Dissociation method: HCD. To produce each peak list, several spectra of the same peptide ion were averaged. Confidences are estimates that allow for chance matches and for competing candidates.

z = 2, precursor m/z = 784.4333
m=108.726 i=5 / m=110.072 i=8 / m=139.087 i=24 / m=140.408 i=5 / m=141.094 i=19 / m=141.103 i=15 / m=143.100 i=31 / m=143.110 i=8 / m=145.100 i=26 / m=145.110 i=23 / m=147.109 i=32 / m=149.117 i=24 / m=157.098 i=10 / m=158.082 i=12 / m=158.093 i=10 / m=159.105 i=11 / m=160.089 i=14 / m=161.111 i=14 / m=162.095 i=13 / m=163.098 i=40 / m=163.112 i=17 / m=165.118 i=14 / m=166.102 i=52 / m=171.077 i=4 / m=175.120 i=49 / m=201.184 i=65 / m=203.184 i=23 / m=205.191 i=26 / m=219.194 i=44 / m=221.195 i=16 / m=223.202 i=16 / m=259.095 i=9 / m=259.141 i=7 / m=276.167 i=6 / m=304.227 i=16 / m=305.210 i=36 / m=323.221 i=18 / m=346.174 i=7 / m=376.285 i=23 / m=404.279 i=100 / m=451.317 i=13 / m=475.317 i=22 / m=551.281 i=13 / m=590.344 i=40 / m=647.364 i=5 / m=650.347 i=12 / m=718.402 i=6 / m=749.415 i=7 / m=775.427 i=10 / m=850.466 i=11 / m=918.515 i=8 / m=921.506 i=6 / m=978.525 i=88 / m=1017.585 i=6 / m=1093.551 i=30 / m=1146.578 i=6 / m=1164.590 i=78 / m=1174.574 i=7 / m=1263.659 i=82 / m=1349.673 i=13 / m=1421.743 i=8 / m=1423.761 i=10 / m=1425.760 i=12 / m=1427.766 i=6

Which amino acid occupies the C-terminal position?
R (arginine).

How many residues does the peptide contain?
It has 13 residues.

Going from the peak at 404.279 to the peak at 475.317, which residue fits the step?
Taking the difference yields 71.038, in agreement with alanine (A), residue mass 71.037.

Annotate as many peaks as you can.
158.093 y1-NH3
175.120 y1
259.141 y2-NH3
276.167 y2
305.210 whole tag
346.174 y3-NH3
376.285 a1
404.279 b1
475.317 b2
551.281 y5
590.344 b3
647.364 b4
650.347 y6
718.402 b5
749.415 y7
775.427 parent-H2O²⁺
850.466 y8
918.515 b7
921.506 y9
978.525 y10
1017.585 b8
1093.551 y11
1146.578 y12-H2O
1164.590 y12

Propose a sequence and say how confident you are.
{"[iTRAQ8plex]-VADGATVVSTSTR": "very strong, 99%"}

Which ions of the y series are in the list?
y1, y2, y5, y6, y7, y8, y9, y10, y11 and y12.

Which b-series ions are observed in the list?
b1, b2, b3, b4, b5, b7 and b8.